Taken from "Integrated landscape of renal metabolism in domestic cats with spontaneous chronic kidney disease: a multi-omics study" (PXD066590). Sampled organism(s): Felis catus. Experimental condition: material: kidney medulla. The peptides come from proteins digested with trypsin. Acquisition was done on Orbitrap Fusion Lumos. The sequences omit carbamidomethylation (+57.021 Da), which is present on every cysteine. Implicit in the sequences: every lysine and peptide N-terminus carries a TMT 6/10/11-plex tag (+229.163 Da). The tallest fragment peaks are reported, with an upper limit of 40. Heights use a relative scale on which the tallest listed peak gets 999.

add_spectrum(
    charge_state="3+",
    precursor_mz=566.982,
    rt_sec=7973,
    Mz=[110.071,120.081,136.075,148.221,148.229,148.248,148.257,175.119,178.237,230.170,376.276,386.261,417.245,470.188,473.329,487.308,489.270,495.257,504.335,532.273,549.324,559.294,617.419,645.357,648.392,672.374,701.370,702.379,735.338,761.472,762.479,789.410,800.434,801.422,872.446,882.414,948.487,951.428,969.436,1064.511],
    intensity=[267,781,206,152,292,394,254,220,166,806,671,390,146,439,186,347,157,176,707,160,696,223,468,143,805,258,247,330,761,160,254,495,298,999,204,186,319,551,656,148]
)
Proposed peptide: VCMDFSIIQK (near certain)
Modified residues: only the fixed ones
Chemical formula: C70[13C]8H129N15[15N]2O20S2
Calculated monoisotopic mass: 1697.9250 Da
Intensity explained: 41%
Backbone bonds with an ion: 7 of 9
Source protein: isoleucine--tRNA ligase (IARS1, A0ABI7X2A0)
Species: Felis catus
Fragment annotation: 120.081 Imm-F, 230.170 tag ion, 376.276 y1, 487.308 y2-NH3, 489.270 b2, 504.335 y2, 617.419 y3, 735.338 b4, 882.414 b5, 951.428 b6-H2O, 969.436 b6, 1064.511 b7-H2O